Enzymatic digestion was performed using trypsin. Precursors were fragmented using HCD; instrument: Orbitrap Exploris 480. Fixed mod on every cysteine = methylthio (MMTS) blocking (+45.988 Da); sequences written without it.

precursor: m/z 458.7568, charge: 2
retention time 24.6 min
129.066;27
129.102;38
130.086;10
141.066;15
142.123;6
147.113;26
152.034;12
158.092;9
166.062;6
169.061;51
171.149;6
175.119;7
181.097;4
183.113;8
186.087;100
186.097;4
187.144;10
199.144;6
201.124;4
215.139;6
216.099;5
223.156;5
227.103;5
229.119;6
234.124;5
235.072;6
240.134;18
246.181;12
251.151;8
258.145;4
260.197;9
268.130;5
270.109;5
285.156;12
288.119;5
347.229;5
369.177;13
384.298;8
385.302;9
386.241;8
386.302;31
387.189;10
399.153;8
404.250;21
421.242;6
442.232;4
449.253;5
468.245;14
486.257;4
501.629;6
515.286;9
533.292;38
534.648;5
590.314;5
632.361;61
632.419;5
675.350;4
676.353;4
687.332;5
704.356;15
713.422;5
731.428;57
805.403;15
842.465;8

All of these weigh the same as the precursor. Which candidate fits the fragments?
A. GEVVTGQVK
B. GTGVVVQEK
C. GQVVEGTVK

The peptide is GQVVEGTVK (C).

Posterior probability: 0.99
Explained peaks: y1-H2O 129.102; y1-NH3 130.086; y1 147.113; a2 158.092; b2-NH3 169.061; int. VV-CO 171.149; int. TV-H2O 183.113; b2 186.087; int. VV 199.144; int. TV 201.124; int. VE 229.119; y2 246.181; y5-H2O^2 258.145; b3-NH3 268.130; int. EGT-H2O 270.109; b3 285.156; int. EGT 288.119; y3 347.229; y4-H2O 386.241; int. VEGT 387.189; y4 404.250; y8-H2O^2 421.242; y5-H2O 515.286; y5 533.292; y6 632.361; y7-H2O 713.422; y7 731.428; y8-NH3 842.465